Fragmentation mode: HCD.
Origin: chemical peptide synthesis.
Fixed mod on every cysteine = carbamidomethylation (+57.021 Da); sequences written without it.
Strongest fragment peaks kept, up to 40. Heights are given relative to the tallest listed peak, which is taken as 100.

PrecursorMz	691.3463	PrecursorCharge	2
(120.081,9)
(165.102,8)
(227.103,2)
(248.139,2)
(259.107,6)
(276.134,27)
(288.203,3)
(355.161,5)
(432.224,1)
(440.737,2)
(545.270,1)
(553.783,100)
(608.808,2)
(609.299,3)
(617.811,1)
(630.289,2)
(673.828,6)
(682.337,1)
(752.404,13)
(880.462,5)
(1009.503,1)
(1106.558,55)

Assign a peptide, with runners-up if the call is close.
FQPEQPTHEIR [very high]

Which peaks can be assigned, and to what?
120.081 → Imm-F
227.103 → int PE
248.139 → a2
259.107 → b2-NH3
276.134 → b2
288.203 → y2
355.161 → int QPE
432.224 → y7-NH3^2+
440.737 → y7^2+
545.270 → y9-NH3^2+
553.783 → y9^2+
608.808 → y10-H2O^2+
609.299 → y10-NH3^2+
617.811 → y10^2+
630.289 → b5
682.337 → parent-H2O^2+
752.404 → y6
880.462 → y7
1009.503 → y8
1106.558 → y9

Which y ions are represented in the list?
y2, y6, y7, y8, y9 and y10.

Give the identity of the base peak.
What appears at m/z 553.783 is y9^2+, namely the last 9 residues (PEQPTHEIR), charge 2+.

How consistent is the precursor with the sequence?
-0.4 ppm, based on a calculated m/z of 691.3466.